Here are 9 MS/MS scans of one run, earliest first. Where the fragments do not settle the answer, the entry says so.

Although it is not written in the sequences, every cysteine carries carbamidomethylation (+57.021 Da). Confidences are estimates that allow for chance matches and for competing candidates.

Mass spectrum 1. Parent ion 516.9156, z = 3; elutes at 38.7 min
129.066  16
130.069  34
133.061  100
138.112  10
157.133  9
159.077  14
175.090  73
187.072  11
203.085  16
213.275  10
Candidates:
  MADSIRDKDAELAGG (0.60)
  something else (0.40)
Observed mass: 1547.725 Da
Peak annotations:
129.066  16 <internal-AG>
130.069  34 <unassigned>
133.061  100 <y2>
138.112  10 <unassigned>
157.133  9 <unassigned>
159.077  14 <internal-AD-CO>
175.090  73 <a2>
187.072  11 <internal-AD>
203.085  16 <b2>
213.275  10 <unassigned>

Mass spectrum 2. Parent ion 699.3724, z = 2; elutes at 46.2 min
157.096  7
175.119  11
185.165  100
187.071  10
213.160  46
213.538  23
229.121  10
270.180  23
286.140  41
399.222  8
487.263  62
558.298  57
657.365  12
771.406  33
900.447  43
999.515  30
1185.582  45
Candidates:
  IVGEVENVAPGASR (0.99)
Observed mass: 1396.730 Da
Peak annotations:
157.096  7 <internal-VG>
175.119  11 <y1>
185.165  100 <a2>
187.071  10 <internal-GE>
213.160  46 <b2>
213.538  23 <unassigned>
229.121  10 <unassigned>
270.180  23 <b3>
286.140  41 <internal-VGE>
399.222  8 <b4>
487.263  62 <y5>
558.298  57 <y6>
657.365  12 <y7>
771.406  33 <y8>
900.447  43 <y9>
999.515  30 <y10>
1185.582  45 <y12>

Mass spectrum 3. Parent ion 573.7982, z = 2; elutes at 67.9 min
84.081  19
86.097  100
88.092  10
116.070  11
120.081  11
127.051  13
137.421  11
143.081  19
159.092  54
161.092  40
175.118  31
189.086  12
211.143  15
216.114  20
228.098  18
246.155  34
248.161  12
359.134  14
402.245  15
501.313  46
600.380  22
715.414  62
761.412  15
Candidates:
  TSGWDVVGVAR (0.99)
Observed mass: 1145.582 Da
Peak annotations:
84.081  19 <unassigned>
86.097  100 <unassigned>
88.092  10 <unassigned>
116.070  11 <unassigned>
120.081  11 <unassigned>
127.051  13 <unassigned>
137.421  11 <unassigned>
143.081  19 <unassigned>
159.092  54 <W immonium>
161.092  40 <a2>
175.118  31 <y1>
189.086  12 <b2>
211.143  15 <unassigned>
216.114  20 <unassigned>
228.098  18 <b3-H2O>
246.155  34 <y2>
248.161  12 <unassigned>
359.134  14 <internal-GWD>
402.245  15 <y4>
501.313  46 <y5>
600.380  22 <y6>
715.414  62 <y7>
761.412  15 <unassigned>

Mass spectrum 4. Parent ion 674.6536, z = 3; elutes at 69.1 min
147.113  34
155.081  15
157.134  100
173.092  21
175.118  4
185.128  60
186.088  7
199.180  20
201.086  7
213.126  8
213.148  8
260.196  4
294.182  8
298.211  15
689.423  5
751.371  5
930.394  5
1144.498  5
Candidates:
  AILLDGASHDVDSSEM(+15.99)AFK (0.90)
Observed mass: 2020.939 Da
Peak annotations:
147.113  34 <y1>
155.081  15 <unassigned>
157.134  100 <a2>
173.092  21 <unassigned>
175.118  4 <unassigned>
185.128  60 <b2>
186.088  7 <unassigned>
199.180  20 <unassigned>
201.086  7 <unassigned>
213.126  8 <unassigned>
213.148  8 <unassigned>
260.196  4 <unassigned>
294.182  8 <y2>
298.211  15 <b3>
689.423  5 <unassigned>
751.371  5 <unassigned>
930.394  5 <y8>
1144.498  5 <y10>

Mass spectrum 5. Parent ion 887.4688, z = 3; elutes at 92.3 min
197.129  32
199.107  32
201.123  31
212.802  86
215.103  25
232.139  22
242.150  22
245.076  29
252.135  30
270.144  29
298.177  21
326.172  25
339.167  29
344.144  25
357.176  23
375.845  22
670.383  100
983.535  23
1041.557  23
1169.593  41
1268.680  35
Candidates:
  VPTASIETVVSGHNVQEELPVELGR (0.90)
Observed mass: 2659.385 Da
Peak annotations:
197.129  32 <b2>
199.107  32 <unassigned>
201.123  31 <unassigned>
212.802  86 <unassigned>
215.103  25 <unassigned>
232.139  22 <y2>
242.150  22 <unassigned>
245.076  29 <unassigned>
252.135  30 <internal-PTA-H2O>
270.144  29 <internal-PTA>
298.177  21 <b3>
326.172  25 <internal-PVE>
339.167  29 <internal-VQE-H2O>
344.144  25 <unassigned>
357.176  23 <internal-VQE>
375.845  22 <unassigned>
670.383  100 <y6>
983.535  23 <unassigned>
1041.557  23 <y9>
1169.593  41 <unassigned>
1268.680  35 <y11>

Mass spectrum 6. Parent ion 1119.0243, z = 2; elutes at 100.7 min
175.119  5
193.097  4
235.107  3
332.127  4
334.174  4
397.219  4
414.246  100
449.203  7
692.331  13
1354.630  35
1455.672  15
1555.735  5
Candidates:
  LGYDSFVTPSTVYDYDPAAR (0.90)
Observed mass: 2236.034 Da
Peak annotations:
175.119  5 <y1>
193.097  4 <unassigned>
235.107  3 <internal-SF>
332.127  4 <unassigned>
334.174  4 <b3>
397.219  4 <y4-NH3>
414.246  100 <y4>
449.203  7 <b4>
692.331  13 <y6>
1354.630  35 <y12>
1455.672  15 <y13>
1555.735  5 <unassigned>

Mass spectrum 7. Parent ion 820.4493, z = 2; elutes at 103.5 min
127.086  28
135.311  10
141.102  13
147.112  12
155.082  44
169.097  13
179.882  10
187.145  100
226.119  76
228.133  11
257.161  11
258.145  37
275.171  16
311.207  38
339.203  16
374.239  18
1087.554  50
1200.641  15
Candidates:
  TIGPALGDELDALVQK (0.90)
Observed mass: 1638.884 Da
Peak annotations:
127.086  28 <internal-GP-CO>
135.311  10 <unassigned>
141.102  13 <internal-PA-CO>
147.112  12 <y1>
155.082  44 <internal-GP>
169.097  13 <internal-PA>
179.882  10 <unassigned>
187.145  100 <a2>
226.119  76 <internal-GPA>
228.133  11 <internal-VQ>
257.161  11 <y2-H2O>
258.145  37 <y2-NH3>
275.171  16 <y2>
311.207  38 <unassigned>
339.203  16 <internal-IGPA>
374.239  18 <y3>
1087.554  50 <y10>
1200.641  15 <y11>

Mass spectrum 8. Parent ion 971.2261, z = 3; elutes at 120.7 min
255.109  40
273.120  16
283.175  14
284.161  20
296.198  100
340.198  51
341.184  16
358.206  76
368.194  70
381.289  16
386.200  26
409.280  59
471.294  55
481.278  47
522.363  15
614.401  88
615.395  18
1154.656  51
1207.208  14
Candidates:
  GGTGILPVVLLPVSPELDTRPADLQVVR (0.60)
  something else (0.40)
Observed mass: 2910.656 Da
Peak annotations:
255.109  40 <b4-H2O>
273.120  16 <b4>
283.175  14 <unassigned>
284.161  20 <internal-PVS>
296.198  100 <internal-PVV>
340.198  51 <unassigned>
341.184  16 <unassigned>
358.206  76 <a5>
368.194  70 <b5-H2O>
381.289  16 <unassigned>
386.200  26 <b5>
409.280  59 <internal-LPVV>
471.294  55 <unassigned>
481.278  47 <b6-H2O>
522.363  15 <internal-PVVLL>
614.401  88 <y5>
615.395  18 <unassigned>
1154.656  51 <y10>
1207.208  14 <y22^2>

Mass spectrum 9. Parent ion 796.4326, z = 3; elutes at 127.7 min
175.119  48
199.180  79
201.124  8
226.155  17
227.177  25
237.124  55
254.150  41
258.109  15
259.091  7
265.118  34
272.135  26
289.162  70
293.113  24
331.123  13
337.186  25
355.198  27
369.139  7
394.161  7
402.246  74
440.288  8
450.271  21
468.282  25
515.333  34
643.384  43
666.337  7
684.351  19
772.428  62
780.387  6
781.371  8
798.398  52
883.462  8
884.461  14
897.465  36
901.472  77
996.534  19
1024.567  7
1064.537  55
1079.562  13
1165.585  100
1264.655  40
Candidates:
  LLPGVTLSENVVTYEEQILNR (0.99)
Observed mass: 2386.276 Da
Peak annotations:
175.119  48 <y1>
199.180  79 <a2>
201.124  8 <internal-VT>
226.155  17 <unassigned>
227.177  25 <b2>
237.124  55 <internal-TY-CO>
254.150  41 <internal-PGV>
258.109  15 <internal-EQ>
259.091  7 <internal-EE>
265.118  34 <internal-TY>
272.135  26 <y2-NH3>
289.162  70 <y2>
293.113  24 <internal-YE>
331.123  13 <internal-SEN>
337.186  25 <unassigned>
355.198  27 <internal-PGVT>
369.139  7 <unassigned>
394.161  7 <internal-TYE>
402.246  74 <y3>
440.288  8 <unassigned>
450.271  21 <unassigned>
468.282  25 <internal-PGVTL>
515.333  34 <y4>
643.384  43 <y5>
666.337  7 <unassigned>
684.351  19 <unassigned>
772.428  62 <y6>
780.387  6 <unassigned>
781.371  8 <unassigned>
798.398  52 <unassigned>
883.462  8 <y7-H2O>
884.461  14 <unassigned>
897.465  36 <unassigned>
901.472  77 <y7>
996.534  19 <unassigned>
1024.567  7 <b10>
1064.537  55 <y8>
1079.562  13 <unassigned>
1165.585  100 <y9>
1264.655  40 <y10>

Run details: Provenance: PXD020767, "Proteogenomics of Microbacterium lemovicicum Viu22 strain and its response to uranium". Species of origin: Microbacterium sp. LEw-1055. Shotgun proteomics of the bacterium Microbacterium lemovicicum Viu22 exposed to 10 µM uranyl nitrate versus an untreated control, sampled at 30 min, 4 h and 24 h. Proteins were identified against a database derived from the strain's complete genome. Sample conditions: strain: Viu22. Digested with trypsin. Acquisition instrument: Q Exactive HF.